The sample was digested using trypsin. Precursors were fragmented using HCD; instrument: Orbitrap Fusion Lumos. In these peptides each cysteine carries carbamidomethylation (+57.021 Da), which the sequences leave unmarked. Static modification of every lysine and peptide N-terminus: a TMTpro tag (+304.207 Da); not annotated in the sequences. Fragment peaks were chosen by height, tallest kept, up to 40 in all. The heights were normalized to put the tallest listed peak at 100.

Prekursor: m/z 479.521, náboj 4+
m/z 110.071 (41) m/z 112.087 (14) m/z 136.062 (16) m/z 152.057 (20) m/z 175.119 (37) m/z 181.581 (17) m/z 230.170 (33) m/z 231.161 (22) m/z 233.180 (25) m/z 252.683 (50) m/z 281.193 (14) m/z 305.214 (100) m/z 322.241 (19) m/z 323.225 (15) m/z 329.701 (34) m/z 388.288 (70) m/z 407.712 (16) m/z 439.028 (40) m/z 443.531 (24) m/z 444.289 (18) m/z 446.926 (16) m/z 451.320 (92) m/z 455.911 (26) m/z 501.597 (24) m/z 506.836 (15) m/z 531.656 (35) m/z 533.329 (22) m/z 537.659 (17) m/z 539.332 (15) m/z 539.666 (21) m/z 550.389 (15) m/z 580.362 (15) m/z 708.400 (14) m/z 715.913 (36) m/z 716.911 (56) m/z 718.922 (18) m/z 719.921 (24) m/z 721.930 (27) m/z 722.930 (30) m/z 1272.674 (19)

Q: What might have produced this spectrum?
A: RQS[+79.9663]M[+15.9949]KEK
ID confidence: 0.99

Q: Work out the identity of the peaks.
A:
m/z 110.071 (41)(unassigned) m/z 112.087 (14)(immonium R-17) m/z 136.062 (16)(unassigned) m/z 152.057 (20)(unassigned) m/z 175.119 (37)(unassigned) m/z 181.581 (17)(unassigned) m/z 230.170 (33)(unassigned) m/z 231.161 (22)(b1^2+) m/z 233.180 (25)(unassigned) m/z 252.683 (50)(unassigned) m/z 281.193 (14)(unassigned) m/z 305.214 (100)(intact tag) m/z 322.241 (19)(unassigned) m/z 323.225 (15)(unassigned) m/z 329.701 (34)(b3-98^2+) m/z 388.288 (70)(unassigned) m/z 407.712 (16)(unassigned) m/z 439.028 (40)(unassigned) m/z 443.531 (24)(unassigned) m/z 444.289 (18)(unassigned) m/z 446.926 (16)(unassigned) m/z 451.320 (92)(y1) m/z 455.911 (26)(unassigned) m/z 501.597 (24)(unassigned) m/z 506.836 (15)(y3^2+) m/z 531.656 (35)(unassigned) m/z 533.329 (22)(unassigned) m/z 537.659 (17)(unassigned) m/z 539.332 (15)(unassigned) m/z 539.666 (21)(unassigned) m/z 550.389 (15)(unassigned) m/z 580.362 (15)(y2) m/z 708.400 (14)(unassigned) m/z 715.913 (36)(unassigned) m/z 716.911 (56)(unassigned) m/z 718.922 (18)(unassigned) m/z 719.921 (24)(unassigned) m/z 721.930 (27)(unassigned) m/z 722.930 (30)(unassigned) m/z 1272.674 (19)(unassigned)

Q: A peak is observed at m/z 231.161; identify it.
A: The peak at m/z 231.161 comes from b1^2+, that is, the first residue (R), charge 2+.

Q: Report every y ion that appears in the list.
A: y1, y2 and y3.